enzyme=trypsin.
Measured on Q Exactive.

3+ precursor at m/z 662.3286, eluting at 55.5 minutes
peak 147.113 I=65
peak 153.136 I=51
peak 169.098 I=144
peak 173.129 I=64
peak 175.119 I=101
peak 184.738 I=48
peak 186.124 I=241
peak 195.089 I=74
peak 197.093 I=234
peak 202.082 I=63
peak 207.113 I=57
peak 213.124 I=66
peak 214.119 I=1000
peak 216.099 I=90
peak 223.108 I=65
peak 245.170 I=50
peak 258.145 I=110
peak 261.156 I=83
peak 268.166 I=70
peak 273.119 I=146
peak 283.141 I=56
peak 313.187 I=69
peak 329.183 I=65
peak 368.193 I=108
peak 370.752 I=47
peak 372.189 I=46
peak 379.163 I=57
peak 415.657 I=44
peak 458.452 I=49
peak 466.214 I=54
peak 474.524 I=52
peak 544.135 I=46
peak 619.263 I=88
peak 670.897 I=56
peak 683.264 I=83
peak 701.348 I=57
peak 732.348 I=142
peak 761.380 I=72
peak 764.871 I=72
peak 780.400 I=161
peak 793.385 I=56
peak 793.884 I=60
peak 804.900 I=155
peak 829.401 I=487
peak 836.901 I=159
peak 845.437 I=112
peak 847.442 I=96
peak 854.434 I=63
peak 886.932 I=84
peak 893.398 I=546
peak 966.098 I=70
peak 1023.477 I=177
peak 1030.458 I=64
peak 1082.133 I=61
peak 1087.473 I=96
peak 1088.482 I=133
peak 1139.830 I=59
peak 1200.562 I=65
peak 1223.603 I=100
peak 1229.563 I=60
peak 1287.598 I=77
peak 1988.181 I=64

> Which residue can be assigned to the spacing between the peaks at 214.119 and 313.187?
A difference of 99.068 is observed; it matches valine (V), residue mass 99.068.

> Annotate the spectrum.
175.119 is y1 | 683.264 is y6 | 893.398 is y8 | 1030.458 is y9 | 1087.473 is y10 | 1200.562 is y11 | 1287.598 is y12 | 764.871 is y15 2+ | 793.385 is y16 2+ | 836.901 is y17 2+ | 214.119 is b2 | 313.187 is b3 | 619.263 is y6-CH4SO | 732.348 is y7-CH4SO | 829.401 is y8-CH4SO | 1023.477 is y10-CH4SO | 1223.603 is y12-CH4SO | 761.380 is y16-CH4SO 2+ | 804.900 is y17-CH4SO 2+ | 197.093 is b2-NH3 | 186.124 is a2 | 195.089 is GH internal | 202.082 is SGG internal | 258.145 is SLG internal | 268.166 is PIG internal | 273.119 is SGGA internal | 329.183 is GAIS internal | 793.884 is y16 2+ M+1

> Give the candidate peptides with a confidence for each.
VNVSGGAISLGHPIGM[Oxidation]SGC[Carbamidomethyl]R (prob. 0.99)

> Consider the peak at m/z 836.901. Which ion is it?
The peak at m/z 836.901 is assigned to y17 2+, which represents the last 17 residues (SGGAISLGHPIGMSGCR), charge 2+.

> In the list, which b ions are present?
b2 and b3.

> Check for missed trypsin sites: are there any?
None were missed.

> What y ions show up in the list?
y1, y6, y8, y9, y10, y11, y12, y15, y16 and y17.